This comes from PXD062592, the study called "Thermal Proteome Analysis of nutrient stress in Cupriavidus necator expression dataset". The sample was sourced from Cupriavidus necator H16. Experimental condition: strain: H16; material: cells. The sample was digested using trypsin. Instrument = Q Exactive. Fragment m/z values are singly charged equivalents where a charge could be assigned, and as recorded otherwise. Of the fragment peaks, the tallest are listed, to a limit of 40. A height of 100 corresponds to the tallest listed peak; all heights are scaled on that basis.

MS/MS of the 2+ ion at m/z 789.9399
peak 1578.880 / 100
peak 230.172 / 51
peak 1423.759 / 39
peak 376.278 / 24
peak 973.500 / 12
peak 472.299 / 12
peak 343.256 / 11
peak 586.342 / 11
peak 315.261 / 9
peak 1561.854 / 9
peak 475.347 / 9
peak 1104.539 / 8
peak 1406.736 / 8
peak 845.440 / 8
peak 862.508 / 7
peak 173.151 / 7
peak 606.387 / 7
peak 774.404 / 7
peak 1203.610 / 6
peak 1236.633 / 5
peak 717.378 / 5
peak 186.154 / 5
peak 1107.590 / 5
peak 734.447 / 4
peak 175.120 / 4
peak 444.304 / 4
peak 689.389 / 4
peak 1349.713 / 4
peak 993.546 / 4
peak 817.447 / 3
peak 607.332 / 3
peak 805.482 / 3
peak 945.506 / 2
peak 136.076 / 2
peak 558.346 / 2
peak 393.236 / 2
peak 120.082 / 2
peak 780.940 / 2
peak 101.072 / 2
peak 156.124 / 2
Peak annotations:
- 376.278: y1
- 475.347: y2
- 606.387: y3
- 734.447: y4
- 805.482: y5
- 862.508: y6
- 993.546: y7
- 1107.590: y8
- 1236.633: y9
- 343.256: b1
- 472.299: b2
- 586.342: b3
- 717.378: b4
- 774.404: b5
- 845.440: b6
- 973.500: b7
- 1104.539: b8
- 1203.610: b9
- 315.261: a1
- 444.304: a2
- 558.346: a3
- 689.389: a4
- 817.447: a6
- 945.506: a7
- 780.940: parent-H2O++
- 1578.880: parent
- 101.072: immonium Q
- 230.172: whole tag
Potential peptides:
* [TMT6plex]-LQ[Deamidated]NMGAQMVK[TMT6plex]: firm, 99%
Calculated monoisotopic mass: 1577.8675 Da
Explained intensity: 79%
Cleavages seen: 9 of 9
Source protein: Chaperonin GroEL (groEL, Q0KDR7)
Protein positions: 66-75
Species: Cupriavidus necator
Precursor neutral mass: 1577.865 Da